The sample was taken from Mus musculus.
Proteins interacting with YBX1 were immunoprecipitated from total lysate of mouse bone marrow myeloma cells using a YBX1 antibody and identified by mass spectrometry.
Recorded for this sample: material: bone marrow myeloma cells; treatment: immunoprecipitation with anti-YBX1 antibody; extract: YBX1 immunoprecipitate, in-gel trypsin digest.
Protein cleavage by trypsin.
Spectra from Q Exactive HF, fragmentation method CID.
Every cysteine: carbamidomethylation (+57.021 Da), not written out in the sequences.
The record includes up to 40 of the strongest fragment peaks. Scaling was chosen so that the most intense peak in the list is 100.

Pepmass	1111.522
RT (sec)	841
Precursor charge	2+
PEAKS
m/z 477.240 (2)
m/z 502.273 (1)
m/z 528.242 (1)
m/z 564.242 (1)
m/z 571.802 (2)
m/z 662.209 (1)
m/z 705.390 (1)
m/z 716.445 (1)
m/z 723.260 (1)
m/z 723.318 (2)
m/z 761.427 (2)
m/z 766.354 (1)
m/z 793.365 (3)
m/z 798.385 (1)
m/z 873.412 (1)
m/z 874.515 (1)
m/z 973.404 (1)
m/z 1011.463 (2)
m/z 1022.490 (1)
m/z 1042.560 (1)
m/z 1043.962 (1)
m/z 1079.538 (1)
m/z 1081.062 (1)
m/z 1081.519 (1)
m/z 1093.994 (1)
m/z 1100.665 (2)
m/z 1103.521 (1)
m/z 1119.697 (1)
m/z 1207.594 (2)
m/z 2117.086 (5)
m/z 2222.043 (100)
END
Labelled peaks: 564.242 -> b5; 766.354 -> b16^2+; 793.365 -> b8; 873.412 -> b18^2+; 2222.043 -> p
Best candidate: KSTCSSAAPSAPAPAM[Oxidation]TISENK, 0.60
Precursor neutral mass: 2221.029 Da